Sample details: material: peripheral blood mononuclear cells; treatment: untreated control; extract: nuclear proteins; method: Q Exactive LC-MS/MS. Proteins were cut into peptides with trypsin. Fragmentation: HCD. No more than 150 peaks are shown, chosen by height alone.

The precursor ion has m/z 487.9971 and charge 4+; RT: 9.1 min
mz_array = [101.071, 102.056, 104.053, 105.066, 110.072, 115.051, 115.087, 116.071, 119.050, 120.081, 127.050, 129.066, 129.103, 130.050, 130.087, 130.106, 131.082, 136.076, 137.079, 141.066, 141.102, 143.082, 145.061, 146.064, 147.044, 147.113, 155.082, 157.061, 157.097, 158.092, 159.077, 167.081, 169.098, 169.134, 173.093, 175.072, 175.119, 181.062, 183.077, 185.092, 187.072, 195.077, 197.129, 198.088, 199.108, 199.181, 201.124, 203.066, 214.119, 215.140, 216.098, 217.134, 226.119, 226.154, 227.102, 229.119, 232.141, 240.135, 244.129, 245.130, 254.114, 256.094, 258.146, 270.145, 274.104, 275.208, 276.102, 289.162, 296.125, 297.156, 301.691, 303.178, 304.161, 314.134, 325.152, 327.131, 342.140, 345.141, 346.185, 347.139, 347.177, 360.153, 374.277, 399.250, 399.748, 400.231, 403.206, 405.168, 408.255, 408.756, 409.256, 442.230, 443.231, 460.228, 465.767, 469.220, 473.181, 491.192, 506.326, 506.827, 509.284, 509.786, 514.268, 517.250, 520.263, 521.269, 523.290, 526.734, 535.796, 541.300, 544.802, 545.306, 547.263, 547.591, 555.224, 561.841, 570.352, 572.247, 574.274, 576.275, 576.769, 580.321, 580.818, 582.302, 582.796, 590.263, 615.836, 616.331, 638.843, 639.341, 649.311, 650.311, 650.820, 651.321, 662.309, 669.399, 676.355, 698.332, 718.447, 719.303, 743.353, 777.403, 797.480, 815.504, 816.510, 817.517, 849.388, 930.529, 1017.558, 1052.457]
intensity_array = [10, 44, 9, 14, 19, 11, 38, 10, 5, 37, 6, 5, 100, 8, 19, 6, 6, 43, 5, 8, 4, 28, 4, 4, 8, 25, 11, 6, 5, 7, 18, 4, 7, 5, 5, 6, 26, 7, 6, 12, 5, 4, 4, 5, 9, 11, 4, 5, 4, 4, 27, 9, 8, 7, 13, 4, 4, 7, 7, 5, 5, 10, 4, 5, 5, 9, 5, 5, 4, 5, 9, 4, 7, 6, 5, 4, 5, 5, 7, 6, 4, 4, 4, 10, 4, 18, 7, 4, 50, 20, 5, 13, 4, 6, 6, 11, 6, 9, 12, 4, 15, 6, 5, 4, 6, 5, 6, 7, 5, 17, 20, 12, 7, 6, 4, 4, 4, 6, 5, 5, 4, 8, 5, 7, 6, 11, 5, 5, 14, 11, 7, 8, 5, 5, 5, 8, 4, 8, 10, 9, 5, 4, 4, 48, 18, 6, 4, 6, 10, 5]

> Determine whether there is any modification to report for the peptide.
None.

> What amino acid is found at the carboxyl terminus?
Lysine, i.e. K.

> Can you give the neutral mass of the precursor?
Taking the proton mass 1.00728 off the m/z and then multiplying by 4 gives 1947.959 Da.

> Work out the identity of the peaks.
m/z 147.11: y1
m/z 275.21: y2
m/z 374.28: y3
m/z 718.45: y6
m/z 815.50: y7
m/z 408.26: y7²⁺
m/z 930.53: y8
m/z 465.77: y8²⁺
m/z 1017.56: y9
m/z 509.28: y9²⁺
m/z 544.80: y10²⁺
m/z 580.32: y11²⁺
m/z 615.84: y12²⁺
m/z 216.10: b2
m/z 347.14: b3
m/z 491.19: b5
m/z 590.26: b6
m/z 719.30: b7
m/z 129.10: y1-H2O
m/z 130.09: y1-NH3
m/z 399.25: y7-H2O²⁺
m/z 535.80: y10-H2O²⁺
m/z 198.09: b2-H2O
m/z 473.18: b5-H2O
m/z 572.25: b6-H2O
m/z 214.12: int. AAA
m/z 226.12: int. SGV-H2O
m/z 244.13: int. SGV
m/z 256.09: int. ASD-H2O
m/z 274.10: int. ASD
m/z 276.10: int. MSG
m/z 296.13: int. PSE-H2O
m/z 314.13: int. PSE
m/z 345.14: int. AASD
m/z 442.23: int. PSEK
m/z 541.30: int. PSEKV
m/z 101.07: imm(Q)
m/z 102.06: imm(E)
m/z 104.05: imm(M)
m/z 130.11: y1-H2O+i
m/z 399.75: y7-H2O²⁺+i
m/z 408.76: y7²⁺+i
m/z 409.26: y7²⁺+2i
m/z 443.23: int. PSEK+i
m/z 509.79: y9²⁺+i
m/z 545.31: y10²⁺+i
m/z 580.82: y11²⁺+i
m/z 816.51: y7+i
m/z 817.52: y7+2i

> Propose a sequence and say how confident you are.
1. SQMSGVEAAASDPSEKVKK | 99%

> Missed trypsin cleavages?
missed=2; after K16 and K18.